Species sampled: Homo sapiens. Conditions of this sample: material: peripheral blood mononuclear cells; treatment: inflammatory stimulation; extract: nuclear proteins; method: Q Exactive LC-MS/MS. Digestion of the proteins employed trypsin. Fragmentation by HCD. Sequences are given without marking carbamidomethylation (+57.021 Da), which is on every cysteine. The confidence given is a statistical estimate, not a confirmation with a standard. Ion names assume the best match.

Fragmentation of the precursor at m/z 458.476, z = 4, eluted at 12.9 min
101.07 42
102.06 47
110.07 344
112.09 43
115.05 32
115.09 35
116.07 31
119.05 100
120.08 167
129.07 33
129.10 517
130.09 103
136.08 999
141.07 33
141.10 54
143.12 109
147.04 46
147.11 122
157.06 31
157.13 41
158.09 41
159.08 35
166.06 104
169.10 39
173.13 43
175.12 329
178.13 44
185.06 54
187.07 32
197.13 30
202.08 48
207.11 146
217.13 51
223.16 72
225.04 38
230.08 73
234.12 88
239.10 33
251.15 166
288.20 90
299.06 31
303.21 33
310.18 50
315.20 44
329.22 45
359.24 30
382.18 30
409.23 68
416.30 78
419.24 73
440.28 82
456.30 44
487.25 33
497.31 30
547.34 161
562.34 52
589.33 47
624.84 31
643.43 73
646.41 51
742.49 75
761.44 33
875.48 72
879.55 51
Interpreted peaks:
147.11 y1 +K
303.21 y2 +R
416.30 y3 +I
547.34 y4 +M
646.41 y5 +V
761.44 y6 +D
875.48 y7 +N
129.10 y1-H2O
130.09 y1-NH3
207.11 a2
112.09 imm(R-NH3)
136.08 imm(Y)
Candidates, best first: {"YAN[Deamidated]NSNYKNDVMIRK": "less likely", "YANN[Deamidated]SNYKNDVMIRK": "less likely", "YANNSN[Deamidated]YKNDVMIRK": "less likely"}
The site of the modification is ambiguous.